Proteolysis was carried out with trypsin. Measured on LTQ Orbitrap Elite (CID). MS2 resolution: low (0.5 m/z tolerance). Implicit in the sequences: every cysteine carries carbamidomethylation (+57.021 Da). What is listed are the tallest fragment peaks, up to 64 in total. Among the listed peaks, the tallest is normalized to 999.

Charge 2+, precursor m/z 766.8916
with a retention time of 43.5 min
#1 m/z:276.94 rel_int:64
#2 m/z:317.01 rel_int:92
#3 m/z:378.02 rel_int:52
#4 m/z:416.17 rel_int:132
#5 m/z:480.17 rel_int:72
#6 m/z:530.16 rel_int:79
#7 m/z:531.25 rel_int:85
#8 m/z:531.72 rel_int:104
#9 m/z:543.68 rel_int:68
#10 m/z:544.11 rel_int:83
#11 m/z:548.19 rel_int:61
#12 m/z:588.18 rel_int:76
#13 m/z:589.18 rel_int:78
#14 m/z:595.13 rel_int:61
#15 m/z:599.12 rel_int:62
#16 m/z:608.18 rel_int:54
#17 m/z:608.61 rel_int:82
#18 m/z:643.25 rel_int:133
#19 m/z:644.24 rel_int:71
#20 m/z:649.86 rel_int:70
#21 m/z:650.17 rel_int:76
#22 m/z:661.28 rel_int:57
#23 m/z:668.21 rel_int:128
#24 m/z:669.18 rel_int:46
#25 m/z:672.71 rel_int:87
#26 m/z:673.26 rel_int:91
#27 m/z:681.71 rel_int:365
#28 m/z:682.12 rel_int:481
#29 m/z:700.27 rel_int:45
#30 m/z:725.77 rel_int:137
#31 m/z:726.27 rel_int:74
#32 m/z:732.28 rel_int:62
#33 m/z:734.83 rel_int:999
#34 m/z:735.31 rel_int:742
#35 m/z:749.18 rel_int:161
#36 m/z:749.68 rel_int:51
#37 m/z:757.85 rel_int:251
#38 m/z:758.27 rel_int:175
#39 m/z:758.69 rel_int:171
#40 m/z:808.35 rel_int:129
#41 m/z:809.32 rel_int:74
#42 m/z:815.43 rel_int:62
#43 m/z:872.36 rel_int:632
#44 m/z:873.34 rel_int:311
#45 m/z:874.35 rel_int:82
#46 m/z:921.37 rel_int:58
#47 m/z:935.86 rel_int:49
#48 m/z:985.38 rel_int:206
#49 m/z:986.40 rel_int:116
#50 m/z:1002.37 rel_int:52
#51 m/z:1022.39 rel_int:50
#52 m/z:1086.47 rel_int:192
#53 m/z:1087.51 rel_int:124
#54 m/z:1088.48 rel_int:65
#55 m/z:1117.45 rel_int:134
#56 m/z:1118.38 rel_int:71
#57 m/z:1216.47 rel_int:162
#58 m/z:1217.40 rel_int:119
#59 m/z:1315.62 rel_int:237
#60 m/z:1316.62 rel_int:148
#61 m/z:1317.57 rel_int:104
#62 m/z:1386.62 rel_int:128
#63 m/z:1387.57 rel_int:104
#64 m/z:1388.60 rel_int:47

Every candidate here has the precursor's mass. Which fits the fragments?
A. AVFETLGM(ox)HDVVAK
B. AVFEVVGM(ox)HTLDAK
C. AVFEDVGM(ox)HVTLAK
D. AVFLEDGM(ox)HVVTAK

Select A (AVFETLGM(ox)HDVVAK). Matching b and y ions: 19 for A, 10 for B, 12 for C and 5 for D.

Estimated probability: 99%
Annotation: 317.01 [y3 +VAK], 416.17 [y4 +V], 531.25 [y5 +D], 668.21 [y6 +H], 815.43 [y7 +M(ox)], 872.36 [y8 +G], 985.38 [y9 +L], 1086.47 [y10 +T], 543.68 [y10^2+], 608.18 [y11^2+ +E], 682.12 [y12^2+ +F], 548.19 [b5], 661.28 [b6 +L], 1002.37 [b9 +GM(ox)H], 1117.45 [b10 +D], 1216.47 [b11 +V], 1315.62 [b12 +V], 1386.62 [b13 +A], 672.71 [y12-H2O^2+], 530.16 [b5-H2O], 643.25 [b6-H2O], 700.27 [b7-H2O], 757.85 [parent-H2O^2+], 669.18 [y6 13C], 873.34 [y8 13C], 986.40 [y9 13C], 1087.51 [y10 13C], 1118.38 [b10 13C], 1217.40 [b11 13C], 1316.62 [b12 13C], 1387.57 [b13 13C]